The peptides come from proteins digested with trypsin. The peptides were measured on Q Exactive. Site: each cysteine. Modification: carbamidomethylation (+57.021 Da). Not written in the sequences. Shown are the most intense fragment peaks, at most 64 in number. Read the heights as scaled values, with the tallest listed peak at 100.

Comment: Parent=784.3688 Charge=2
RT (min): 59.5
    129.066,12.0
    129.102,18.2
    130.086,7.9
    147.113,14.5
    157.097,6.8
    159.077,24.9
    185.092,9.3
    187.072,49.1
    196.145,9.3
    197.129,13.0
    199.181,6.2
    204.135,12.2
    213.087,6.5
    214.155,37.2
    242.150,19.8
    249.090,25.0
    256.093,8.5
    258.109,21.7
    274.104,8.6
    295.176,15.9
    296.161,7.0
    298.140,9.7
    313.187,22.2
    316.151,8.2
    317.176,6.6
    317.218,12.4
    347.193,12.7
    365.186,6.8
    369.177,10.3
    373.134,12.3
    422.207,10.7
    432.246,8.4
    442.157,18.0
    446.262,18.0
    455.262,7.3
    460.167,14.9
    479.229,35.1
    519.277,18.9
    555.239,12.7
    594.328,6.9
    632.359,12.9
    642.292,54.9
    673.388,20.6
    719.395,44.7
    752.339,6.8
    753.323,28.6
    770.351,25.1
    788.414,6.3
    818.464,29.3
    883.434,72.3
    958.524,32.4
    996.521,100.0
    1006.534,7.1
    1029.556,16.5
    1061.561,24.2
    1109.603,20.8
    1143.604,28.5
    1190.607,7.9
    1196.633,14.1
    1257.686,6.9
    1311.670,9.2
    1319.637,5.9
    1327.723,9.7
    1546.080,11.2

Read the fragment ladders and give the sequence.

The 2+ precursor ion, m/z 784.3688, has neutral mass 1566.723 Da.

y series, C-terminal residue first, counted from water plus a proton (19.018):
y1 147.113: +128.095 = K
y2 204.135: +57.022 = G
y3 317.218: +113.083 = L/I
y4 432.246: +115.028 = D
y5 519.277: +87.031 = S
y6 632.359: +113.082 = L/I
y7 719.395: +87.036 = S
y8 818.464: +99.069 = V
y10 1061.561: +243.097 = a gap that fits D + Q, or E + N, or G + W (order open)
y11 1190.607: +129.046 = E
y12 1319.637: +129.030 = E
Whole peptide (MH+) minus the last y ion: 248.09 = a gap that fits M(+15.99) + T (order open)

The steps fix {248.09}EE{243.097}VSLSDLGK, where a mass stands for residues that they leave open. Any L could be I.

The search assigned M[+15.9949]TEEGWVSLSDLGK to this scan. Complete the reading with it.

M[+15.9949]T accounts for the 248.09 gap (calc. 248.083).
GW accounts for the 243.097 gap (calc. 243.101).
Total: 1566.724 Da calculated, 1566.723 Da from the precursor.

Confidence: 0.99
Ions assigned: 719.395 y7, 818.464 y8, 249.090 b2, 1061.561 y10, 519.277 y5, 129.102 y1-H2O, 147.113 y1, 632.359 y6, 317.218 y3, 204.135 y2, 185.092 b2-CH4SO, 432.246 y4, 1190.607 y11, 130.086 y1-NH3, 1319.637 y12
Probable second peptide in the scan: DAADSIIIQYGGSMK/2 at m/z 784.88, with 187.072 b2, 258.109 b3, 365.186 y3, 373.134 b4, 422.207 y4, 460.167 b5, 479.229 y5, 642.292 y6, 770.351 y7, 883.434 y8, 996.521 y9, 1109.603 y10, 1196.633 y11, 1311.670 y12